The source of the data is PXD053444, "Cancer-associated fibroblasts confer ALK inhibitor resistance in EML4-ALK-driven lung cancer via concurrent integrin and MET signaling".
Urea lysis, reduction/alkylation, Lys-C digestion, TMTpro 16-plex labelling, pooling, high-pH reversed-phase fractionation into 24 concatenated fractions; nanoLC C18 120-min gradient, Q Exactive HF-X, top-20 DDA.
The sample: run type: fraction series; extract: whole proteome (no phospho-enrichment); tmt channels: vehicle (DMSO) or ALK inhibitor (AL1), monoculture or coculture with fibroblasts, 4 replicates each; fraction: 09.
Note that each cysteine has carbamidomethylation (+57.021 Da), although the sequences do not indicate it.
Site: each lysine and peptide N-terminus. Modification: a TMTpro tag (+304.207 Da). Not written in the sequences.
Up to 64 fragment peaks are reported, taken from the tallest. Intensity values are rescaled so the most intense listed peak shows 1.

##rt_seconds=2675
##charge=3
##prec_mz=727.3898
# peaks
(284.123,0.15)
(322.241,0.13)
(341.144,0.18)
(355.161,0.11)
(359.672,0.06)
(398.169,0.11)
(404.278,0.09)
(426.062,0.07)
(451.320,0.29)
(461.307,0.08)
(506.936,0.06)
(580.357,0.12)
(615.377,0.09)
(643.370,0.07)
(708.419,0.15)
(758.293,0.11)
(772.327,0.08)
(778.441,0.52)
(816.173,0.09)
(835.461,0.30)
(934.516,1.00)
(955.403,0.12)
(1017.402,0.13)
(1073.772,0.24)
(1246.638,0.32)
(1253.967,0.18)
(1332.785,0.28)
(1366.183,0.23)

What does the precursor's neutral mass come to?
2179.148 Da [(m/z − 1.00728) × 3].

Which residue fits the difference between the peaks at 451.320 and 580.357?
It works out to 129.037, which fits glutamate (E) (residue mass 129.043).

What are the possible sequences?
VGPGYGPGEGAPEQEK [almost certain]

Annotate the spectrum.
  284.123 int(PGE)
  341.144 int(GPGE)
  355.161 int(PEQ)
  404.278 b1
  451.320 y1
  461.307 b2
  580.357 y2
  615.377 b4
  708.419 y3
  778.441 b5
  835.461 b6
  934.516 y5
  1246.638 b11

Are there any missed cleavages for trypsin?
Count: 0.

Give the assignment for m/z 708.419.
The annotation at m/z 708.419 is y3, which stands for the last 3 residues (QEK), charge 1+.

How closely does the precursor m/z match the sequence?
Error +3.2 ppm vs. calculated m/z 727.3875.

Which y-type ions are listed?
y1, y2, y3 and y5.